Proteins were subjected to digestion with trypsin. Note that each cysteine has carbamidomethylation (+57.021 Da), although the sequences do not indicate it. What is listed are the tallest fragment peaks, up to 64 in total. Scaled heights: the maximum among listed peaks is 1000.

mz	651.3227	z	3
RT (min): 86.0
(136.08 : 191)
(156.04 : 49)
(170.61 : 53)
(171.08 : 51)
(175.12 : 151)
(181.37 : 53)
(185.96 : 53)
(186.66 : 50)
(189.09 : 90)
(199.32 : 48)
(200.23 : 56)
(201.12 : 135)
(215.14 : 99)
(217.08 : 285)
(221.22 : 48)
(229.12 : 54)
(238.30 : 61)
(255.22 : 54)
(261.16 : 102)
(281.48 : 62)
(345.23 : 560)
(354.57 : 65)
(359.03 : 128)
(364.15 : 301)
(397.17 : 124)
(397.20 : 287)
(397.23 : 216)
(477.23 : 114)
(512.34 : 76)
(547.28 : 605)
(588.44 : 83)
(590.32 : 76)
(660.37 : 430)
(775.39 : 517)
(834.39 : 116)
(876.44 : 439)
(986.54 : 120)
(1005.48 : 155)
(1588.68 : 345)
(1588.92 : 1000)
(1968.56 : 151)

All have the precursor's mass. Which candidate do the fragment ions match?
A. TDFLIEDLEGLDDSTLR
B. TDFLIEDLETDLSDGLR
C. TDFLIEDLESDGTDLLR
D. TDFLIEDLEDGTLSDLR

Best fit: B
Counting the matched b and y ions gives 8 for A, 12 for B, 8 for C and 8 for D.

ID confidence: 99%
Explained peaks:
- 175.12: y1
- 345.23: y3
- 547.28: y5
- 660.37: y6
- 775.39: y7
- 876.44: y8
- 1005.48: y9
- 217.08: b2
- 364.15: b3
- 477.23: b4
- 590.32: b5
- 834.39: b7
- 189.09: a2
- 201.12: int. LS
- 229.12: int. DL
- 261.16: int. FL